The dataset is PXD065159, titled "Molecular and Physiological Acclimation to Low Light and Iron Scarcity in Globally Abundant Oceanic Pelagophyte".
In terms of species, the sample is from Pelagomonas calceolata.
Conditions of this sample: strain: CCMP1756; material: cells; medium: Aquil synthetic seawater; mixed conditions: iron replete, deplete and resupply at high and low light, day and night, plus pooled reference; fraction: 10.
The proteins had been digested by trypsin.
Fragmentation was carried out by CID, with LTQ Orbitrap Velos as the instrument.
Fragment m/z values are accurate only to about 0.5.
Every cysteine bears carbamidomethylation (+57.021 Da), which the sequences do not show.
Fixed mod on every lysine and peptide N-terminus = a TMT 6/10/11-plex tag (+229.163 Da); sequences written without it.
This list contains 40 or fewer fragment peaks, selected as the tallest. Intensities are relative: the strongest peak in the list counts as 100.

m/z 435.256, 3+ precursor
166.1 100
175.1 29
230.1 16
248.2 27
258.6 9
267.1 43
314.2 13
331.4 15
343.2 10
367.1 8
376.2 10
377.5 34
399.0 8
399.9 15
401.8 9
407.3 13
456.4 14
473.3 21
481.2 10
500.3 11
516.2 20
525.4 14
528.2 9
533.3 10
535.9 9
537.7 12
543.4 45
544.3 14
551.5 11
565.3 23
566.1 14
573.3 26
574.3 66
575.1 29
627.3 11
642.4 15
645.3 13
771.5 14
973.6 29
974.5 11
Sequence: LLSVESDRR (0.99)
Molecular formula: C52[13C]4H99N16[15N]O18
Matched intensity: 57%
Backbone bonds with an ion: 7 of 8
From protein: SET domain-containing protein (PECAL_4P08440, A0A8J2SJU3)
Organism: Pelagomonas calceolata
Stretches of unproven order: S6-D7
Marked peaks:
166.1 → y2²⁺
175.1 → y1
267.1 → y4²⁺
331.4 → y2
343.2 → b1
377.5 → b5-H2O²⁺
456.4 → b2
481.2 → y8²⁺
516.2 → y4-NH3
525.4 → b3-H2O
533.3 → y4
543.4 → b3
544.3 → b3 M+1
565.3 → b8²⁺
642.4 → b4
645.3 → y5-NH3
771.5 → b5
973.6 → b7
974.5 → b7 M+1